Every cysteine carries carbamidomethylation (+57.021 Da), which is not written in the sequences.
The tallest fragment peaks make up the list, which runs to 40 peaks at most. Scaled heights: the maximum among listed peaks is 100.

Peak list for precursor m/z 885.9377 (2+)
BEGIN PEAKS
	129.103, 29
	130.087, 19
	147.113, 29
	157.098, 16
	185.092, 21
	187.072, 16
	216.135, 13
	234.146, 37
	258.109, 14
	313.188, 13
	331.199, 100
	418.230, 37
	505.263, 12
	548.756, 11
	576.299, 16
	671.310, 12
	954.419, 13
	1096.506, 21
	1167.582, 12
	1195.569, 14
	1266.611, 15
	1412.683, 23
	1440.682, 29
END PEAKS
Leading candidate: GEAAGERPGEAAVASSPSK - 99%
Modifications: none; Chemical formula: C72H119N23O29; Intensity explained: 98%; Source protein: Myristoylated alanine-rich C-kinase substrate (MARCKS, A0A9L0R1A9); Taxon: Equus caballus; Order not fixed by the main ion series: G1-E2, A4-R7, P8-A12
Annotation: 129.10: y1-H2O; 130.09: y1-NH3; 147.11: y1; 157.10: internal SP-CO; 185.09: internal SP; 187.07: b2; 216.14: y2-H2O; 234.15: y2; 258.11: b3; 313.19: y3-H2O; 331.20: y3; 418.23: y4; 505.26: y5; 548.76: b12++; 576.30: y6; 671.31: b7; 1096.51: b12; 1167.58: a13; 1195.57: b13; 1266.61: b14; 1412.68: a16; 1440.68: b16

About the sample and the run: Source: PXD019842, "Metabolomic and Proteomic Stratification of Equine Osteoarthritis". Source species: Equus caballus. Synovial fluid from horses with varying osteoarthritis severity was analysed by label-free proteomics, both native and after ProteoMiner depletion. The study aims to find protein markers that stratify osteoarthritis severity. Conditions of this sample: material: synovial fluid; extract: native (no depletion). The protease used was trypsin. MS used: Q Exactive.